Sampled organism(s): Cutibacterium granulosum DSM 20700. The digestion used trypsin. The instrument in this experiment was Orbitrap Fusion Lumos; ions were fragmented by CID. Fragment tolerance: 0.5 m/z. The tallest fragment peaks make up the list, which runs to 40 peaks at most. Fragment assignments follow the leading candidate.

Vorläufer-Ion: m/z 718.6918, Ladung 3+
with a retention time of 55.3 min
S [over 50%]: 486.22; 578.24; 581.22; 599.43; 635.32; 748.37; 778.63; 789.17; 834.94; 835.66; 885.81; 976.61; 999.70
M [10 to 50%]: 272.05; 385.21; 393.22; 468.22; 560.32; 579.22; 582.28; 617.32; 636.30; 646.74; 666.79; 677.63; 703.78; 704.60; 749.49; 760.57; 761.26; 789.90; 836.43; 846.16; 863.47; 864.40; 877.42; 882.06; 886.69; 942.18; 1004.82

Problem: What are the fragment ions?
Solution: y3 = 393.22; y5-18 = 560.32; y5 = 578.24; y5+i = 579.22; y6 = 635.32; y6+i = 636.30; b13^2 = 646.74; b14^2 = 703.78; y7 = 748.37; y7+i = 749.49; b15^2 = 760.57; b16^2 = 789.17; y16^2 = 846.16; y8 = 863.47; b9 = 877.42; y9 = 976.61; b20^2 = 1004.82

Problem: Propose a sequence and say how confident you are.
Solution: AAAHLC(+57.02)PGVTSIIDIGGQDMK
Confidence in the match: 90%
Could also be: none found

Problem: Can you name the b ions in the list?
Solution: b9, b13, b14, b15, b16 and b20.

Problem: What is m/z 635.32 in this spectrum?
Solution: The peak at m/z 635.32 is the ion y6, which here means the last 6 residues (GGQDMK), charge 1+.